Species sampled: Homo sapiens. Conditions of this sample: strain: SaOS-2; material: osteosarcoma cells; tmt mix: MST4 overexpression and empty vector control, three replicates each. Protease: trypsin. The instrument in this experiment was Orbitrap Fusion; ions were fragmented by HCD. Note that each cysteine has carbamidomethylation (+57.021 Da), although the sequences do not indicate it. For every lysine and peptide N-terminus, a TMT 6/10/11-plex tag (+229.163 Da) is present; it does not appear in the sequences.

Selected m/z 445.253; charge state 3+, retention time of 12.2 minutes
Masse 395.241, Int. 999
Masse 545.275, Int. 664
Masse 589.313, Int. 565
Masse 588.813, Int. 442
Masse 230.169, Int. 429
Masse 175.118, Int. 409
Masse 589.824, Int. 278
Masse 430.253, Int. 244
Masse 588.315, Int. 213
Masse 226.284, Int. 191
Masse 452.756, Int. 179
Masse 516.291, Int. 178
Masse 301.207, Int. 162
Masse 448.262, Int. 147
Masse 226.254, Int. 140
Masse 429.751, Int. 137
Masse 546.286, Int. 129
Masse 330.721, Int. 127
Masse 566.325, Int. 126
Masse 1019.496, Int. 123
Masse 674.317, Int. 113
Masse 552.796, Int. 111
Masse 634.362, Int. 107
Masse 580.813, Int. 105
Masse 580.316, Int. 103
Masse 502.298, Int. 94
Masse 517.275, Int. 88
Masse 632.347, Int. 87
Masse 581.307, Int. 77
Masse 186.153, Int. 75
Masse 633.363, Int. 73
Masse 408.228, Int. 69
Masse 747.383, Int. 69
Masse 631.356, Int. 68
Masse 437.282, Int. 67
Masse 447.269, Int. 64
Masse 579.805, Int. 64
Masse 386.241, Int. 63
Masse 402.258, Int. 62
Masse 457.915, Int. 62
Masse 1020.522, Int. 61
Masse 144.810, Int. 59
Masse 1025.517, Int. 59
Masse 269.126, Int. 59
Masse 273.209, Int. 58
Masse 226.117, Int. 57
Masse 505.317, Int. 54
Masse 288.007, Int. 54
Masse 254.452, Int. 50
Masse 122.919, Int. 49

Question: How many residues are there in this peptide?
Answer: Number of residues: 7.

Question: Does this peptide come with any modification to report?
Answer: None.

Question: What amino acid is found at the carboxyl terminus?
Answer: R (arginine).

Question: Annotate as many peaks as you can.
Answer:
* 175.118 = y1
* 330.721 = y3²⁺
* 395.241 = y4²⁺
* 452.756 = y5²⁺
* 517.275 = y6²⁺
* 301.207 = b1
* 430.253 = b2
* 545.275 = b3
* 674.317 = b4
* 516.291 = b5²⁺
* 580.316 = b6²⁺
* 386.241 = y4-H2O²⁺
* 273.209 = a1
* 402.258 = a2
* 230.169 = intact tag
* 580.813 = b6²⁺+i

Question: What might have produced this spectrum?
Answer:
#1 AEDEKQR, 0.99

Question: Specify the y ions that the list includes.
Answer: y1, y3, y4, y5 and y6.